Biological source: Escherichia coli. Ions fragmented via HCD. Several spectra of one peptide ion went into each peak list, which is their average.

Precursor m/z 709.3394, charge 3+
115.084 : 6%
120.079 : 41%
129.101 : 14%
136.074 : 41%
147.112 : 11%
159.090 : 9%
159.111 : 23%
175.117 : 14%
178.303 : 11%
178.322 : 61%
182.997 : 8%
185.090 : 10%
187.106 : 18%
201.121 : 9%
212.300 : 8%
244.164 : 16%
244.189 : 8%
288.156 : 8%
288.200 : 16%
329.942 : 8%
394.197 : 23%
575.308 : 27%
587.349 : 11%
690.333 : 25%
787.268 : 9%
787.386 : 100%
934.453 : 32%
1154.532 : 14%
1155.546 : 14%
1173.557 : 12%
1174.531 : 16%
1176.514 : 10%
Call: SVTLAENEQGYFPDAVTER
Reliability: strong
Modified residues: none | Molecular formula: C92H140N24O34 | Theoretical neutral mass: 2124.9964 Da | Intensity explained: 64% | Bond coverage: 8 of 18 | Source protein: Sugar fermentation stimulation protein A (sfsA, P0A823) | Residues: 138-156 | Residues the ladder does not order: S1-V2, L4-Q9, G10-Y11, A15-E18
Fragment ions: 120.079 is F immonium | 136.074 is Y immonium | 159.111 is a2 | 175.117 is y1 | 187.106 is b2 | 201.121 is internal VT | 288.156 is b3 | 394.197 is y7 2+ | 575.308 is y5 | 690.333 is y6 | 787.386 is y7 | 934.453 is y8 | 1154.532 is y10 | 1155.546 is y10 13C | 1174.531 is b11-H2O